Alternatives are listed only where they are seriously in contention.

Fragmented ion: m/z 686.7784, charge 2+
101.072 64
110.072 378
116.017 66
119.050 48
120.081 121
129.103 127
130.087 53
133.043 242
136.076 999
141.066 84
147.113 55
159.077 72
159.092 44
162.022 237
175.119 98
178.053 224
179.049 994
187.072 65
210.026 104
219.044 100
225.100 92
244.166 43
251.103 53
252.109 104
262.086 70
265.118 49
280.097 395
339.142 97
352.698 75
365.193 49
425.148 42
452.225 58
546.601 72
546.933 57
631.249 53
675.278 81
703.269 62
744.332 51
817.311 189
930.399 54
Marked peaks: 179.049 [y1+], 280.097 [y2+], 187.072 [b2+], 703.269 [b6+], 817.311 [b7+], 930.399 [b8+], 262.086 [y2-H2O+], 425.148 [y3-H2O+], 159.077 [a2+], 675.278 [a6+], 225.100 [SH internal], 252.109 [HN internal], 265.118 [YT internal], 339.142 [SHN internal], 365.193 [HNL internal], 452.225 [SHNL internal], 110.072 [H immonium], 133.043 [C(cam) immonium], 136.076 [Y immonium]
Best match: ADYESHNLYTC[Carbamidomethyl] (0.99)
Modified residues: carbamidomethylation on C11
Formula: C58H81N15O22S
Share of listed intensity explained: 69%
Cleavages seen: 6 of 10
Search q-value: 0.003
Measured neutral mass: 1371.542 Da
Cleavage: one end was not made by the enzyme

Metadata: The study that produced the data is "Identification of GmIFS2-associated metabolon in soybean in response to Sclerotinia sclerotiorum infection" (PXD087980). Origin (species): Glycine max. Conditions of this sample: strain: Williams 82; material: stem; genotype: GmIFS2-YFP transgenic; treatment: Sclerotinia sclerotiorum infection; extract: anti-GFP co-immunoprecipitation. Digestion was done with trypsin. For these measurements the instrument was Q Exactive.